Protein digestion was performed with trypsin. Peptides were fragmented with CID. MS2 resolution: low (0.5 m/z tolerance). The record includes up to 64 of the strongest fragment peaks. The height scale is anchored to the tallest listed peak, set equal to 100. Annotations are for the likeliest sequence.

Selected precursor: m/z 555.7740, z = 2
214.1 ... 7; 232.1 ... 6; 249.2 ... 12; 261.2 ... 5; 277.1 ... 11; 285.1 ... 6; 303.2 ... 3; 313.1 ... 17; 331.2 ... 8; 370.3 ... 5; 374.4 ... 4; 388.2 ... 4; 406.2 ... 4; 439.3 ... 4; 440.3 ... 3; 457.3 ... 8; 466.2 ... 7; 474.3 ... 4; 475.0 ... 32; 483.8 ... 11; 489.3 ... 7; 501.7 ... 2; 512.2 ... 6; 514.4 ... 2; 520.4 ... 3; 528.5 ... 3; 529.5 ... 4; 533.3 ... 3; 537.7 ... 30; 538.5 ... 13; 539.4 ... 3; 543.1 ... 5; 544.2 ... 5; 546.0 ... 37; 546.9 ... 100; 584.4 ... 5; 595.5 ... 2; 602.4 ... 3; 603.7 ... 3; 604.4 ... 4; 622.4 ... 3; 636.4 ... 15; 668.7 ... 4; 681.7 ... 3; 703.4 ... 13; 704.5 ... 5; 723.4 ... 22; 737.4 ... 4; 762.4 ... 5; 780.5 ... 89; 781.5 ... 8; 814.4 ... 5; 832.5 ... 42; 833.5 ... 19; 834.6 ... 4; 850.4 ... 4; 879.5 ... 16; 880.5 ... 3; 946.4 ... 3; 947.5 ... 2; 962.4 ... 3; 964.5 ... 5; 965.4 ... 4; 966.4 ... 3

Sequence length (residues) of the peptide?
11 residues long.

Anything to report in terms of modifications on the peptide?
No modification to report.

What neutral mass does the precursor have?
1109.533 Da = 2 × (m/z − 1.00728).

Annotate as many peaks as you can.
y2 +NK	261.2
y3 +L	374.4
y4 +D	489.3
y5 +F	636.4
y6 +S	723.4
y7 +G	780.5
y8 +V	879.5
y9++ +S	483.8
b3 +SGS	232.1
b4 +V	331.2
b5 +G	388.2
b7 +SF	622.4
b8 +D	737.4
b9 +L	850.4
b10 +N	964.5
y7-H2O	762.4
y9-H2O++	475.0
b3-H2O	214.1
b4-H2O	313.1
b5-H2O	370.3
b6-H2O	457.3
b9-H2O	832.5
b10-H2O	946.4
a4	303.2
parent-H2O++	546.9
y7 M+1	781.5
b9-H2O M+1	833.5
y8 M+1	880.5
b10 M+1	965.4

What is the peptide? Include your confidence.
SGSVGSFDLNK [firm]